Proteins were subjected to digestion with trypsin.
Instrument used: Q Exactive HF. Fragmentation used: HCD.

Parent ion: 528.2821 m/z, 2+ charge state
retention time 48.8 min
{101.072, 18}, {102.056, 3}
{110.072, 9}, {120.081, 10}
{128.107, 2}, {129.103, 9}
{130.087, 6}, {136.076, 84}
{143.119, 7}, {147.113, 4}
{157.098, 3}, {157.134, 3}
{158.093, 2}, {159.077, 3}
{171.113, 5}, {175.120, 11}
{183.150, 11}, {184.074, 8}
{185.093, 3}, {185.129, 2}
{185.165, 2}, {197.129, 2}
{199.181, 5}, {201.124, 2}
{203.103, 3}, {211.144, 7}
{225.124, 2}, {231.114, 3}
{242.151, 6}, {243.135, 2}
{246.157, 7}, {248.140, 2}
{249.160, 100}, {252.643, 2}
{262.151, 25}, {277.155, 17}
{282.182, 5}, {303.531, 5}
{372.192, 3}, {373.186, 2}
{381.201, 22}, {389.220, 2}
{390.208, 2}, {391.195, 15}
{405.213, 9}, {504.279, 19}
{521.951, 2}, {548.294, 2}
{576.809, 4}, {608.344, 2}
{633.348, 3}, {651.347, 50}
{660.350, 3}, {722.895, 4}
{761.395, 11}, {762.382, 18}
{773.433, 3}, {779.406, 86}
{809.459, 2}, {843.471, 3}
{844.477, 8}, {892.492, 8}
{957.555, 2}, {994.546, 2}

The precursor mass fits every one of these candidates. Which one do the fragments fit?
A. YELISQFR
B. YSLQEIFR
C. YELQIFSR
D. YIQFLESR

YIQFLESR, candidate D.

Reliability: very strong
Ions assigned:
249.160: a2+
779.406: y6+
136.076: Y immonium
651.347: y5+
262.151: y2+
381.201: y6-H2O++
504.279: y4+
762.382: y6-NH3+
101.072: Q immonium
277.155: b2+
391.195: y3+
175.120: y1+
761.395: y6-H2O+
120.081: F immonium
405.213: b3+
892.492: y7+
242.151: int IQ
102.056: E immonium
158.093: y1-NH3+
243.135: int LE
373.186: y3-H2O+
390.208: y6++
225.124: int LE-H2O
252.643: y4++
389.220: int IQF